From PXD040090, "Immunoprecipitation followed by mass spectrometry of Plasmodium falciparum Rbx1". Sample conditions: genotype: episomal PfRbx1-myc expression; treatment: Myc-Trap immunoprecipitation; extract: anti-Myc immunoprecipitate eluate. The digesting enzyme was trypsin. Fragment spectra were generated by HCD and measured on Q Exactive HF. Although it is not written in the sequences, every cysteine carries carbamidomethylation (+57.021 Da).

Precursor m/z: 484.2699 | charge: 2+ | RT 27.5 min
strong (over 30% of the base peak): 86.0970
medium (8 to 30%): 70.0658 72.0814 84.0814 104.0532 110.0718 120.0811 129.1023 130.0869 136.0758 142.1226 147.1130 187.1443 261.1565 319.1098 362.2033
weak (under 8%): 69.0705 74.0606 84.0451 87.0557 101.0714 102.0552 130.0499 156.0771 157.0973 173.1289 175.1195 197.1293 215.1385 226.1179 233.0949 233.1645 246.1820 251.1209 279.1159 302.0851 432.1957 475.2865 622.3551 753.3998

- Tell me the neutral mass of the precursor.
  966.525 Da [(m/z − 1.00728) × 2].

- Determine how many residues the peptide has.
  8 residues long.

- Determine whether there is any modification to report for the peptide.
  No, none.

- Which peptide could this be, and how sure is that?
  ITMFLTNK (secure, 99%)

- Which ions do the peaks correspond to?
  74.0606: imm(T), 84.0814: imm(K-NH3), 86.0970: imm(L/I), 87.0557: imm(N), 104.0532: imm(M), 120.0811: imm(F), 129.1023: y1-H2O, 130.0869: y1-NH3, 147.1130: y1, 187.1443: a2, 197.1293: b2-H2O, 215.1385: b2, 233.0949: TM internal, 251.1209: MF-CO internal, 261.1565: y2, 279.1159: MF internal, 362.2033: y3, 475.2865: y4, 622.3551: y5, 753.3998: y6

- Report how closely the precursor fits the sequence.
  theoretical_mz=484.2677; error=+4.6 ppm.

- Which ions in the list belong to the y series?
  y1, y2, y3, y4, y5 and y6.

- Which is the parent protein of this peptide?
  Lysine--tRNA ligase (PF3D7_1350100, Q8IDJ8), residues 560 to 567.

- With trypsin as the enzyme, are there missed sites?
  No missed sites.